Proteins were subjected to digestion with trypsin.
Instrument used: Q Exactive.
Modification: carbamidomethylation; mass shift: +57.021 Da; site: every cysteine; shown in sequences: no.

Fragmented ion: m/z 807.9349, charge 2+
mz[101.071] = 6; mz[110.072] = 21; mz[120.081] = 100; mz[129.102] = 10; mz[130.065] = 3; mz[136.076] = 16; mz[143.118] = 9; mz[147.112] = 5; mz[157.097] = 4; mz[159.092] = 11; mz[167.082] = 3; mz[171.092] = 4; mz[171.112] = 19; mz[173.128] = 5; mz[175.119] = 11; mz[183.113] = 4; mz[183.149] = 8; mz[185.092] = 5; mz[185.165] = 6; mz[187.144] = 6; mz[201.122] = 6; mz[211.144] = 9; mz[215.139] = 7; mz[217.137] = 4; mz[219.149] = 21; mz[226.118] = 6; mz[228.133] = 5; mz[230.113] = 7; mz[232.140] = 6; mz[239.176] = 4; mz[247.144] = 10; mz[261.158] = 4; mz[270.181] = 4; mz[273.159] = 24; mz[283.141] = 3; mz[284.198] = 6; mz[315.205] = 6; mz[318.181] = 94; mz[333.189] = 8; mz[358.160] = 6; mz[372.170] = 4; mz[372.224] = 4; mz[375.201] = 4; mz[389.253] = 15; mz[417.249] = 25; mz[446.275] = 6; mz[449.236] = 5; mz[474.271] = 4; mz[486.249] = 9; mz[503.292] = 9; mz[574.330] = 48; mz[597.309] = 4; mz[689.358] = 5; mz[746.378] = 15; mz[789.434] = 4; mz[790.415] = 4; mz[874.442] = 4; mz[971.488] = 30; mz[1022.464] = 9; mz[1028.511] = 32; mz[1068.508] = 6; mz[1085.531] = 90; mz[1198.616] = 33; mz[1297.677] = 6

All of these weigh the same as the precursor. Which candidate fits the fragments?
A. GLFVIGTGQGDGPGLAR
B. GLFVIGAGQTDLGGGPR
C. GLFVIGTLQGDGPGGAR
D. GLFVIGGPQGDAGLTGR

D (GLFVIGGPQGDAGLTGR).

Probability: 99%
Peak identities:
  175.12 y1 +R
  232.14 y2 +G
  333.19 y3 +T
  446.28 y4 +L
  503.29 y5 +G
  574.33 y6 +A
  689.36 y7 +D
  746.38 y8 +G
  874.44 y9 +Q
  971.49 y10 +P
  486.25 y10++
  1028.51 y11 +G
  1085.53 y12 +G
  1198.62 y13 +I
  1297.68 y14 +V
  171.11 b2 +GL
  318.18 b3 +F
  417.25 b4 +V
  1068.51 y12-NH3
  143.12 a2
  389.25 a4
  187.14 int(LT-CO)
  215.14 int(LT)
  219.15 int(FV-CO)
  226.12 int(PQ)
  228.13 int(IGG)
  247.14 int(FV)
  261.16 int(LF)
  270.18 int(VIG)
  283.14 int(GPQ)
  101.07 Q immonium
  120.08 F immonium